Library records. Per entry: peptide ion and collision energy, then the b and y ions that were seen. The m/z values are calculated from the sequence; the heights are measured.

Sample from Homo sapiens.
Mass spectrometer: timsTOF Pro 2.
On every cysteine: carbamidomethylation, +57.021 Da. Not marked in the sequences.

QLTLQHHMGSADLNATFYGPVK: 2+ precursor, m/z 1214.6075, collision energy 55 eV
343.234	964	y3
400.255	422	y4
584.340	568	b5
710.387	999	y6
721.399	749	b6
811.435	766	y7
858.458	250	b7
1133.552	990	b10

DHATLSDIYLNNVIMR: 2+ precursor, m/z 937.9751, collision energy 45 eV
253.093	999	b2
425.178	901	b4
538.262	740	b5
625.294	642	b6
632.355	776	y5
740.321	526	b7
746.398	722	y6
853.405	624	b8
859.482	820	y7
1016.468	847	b9
1022.545	401	y8
1135.629	455	y9
1250.656	446	y10
1337.688	892	y11

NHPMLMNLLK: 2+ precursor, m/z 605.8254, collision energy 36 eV
252.109	605	b2
349.162	380	b3
480.202	523	b4
487.324	999	y4
618.364	510	y5
731.448	707	y6
838.370	795	b7
862.489	367	y7
951.454	727	b8
959.542	258	y8
1064.538	408	b9

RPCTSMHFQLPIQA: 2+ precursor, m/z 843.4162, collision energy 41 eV
254.161	770	b2
428.250	835	y4
541.334	999	y5
669.393	827	y6
733.312	442	b6
816.461	786	y7
870.371	794	b7
1017.439	827	b8
1145.498	385	b9
1258.582	500	b10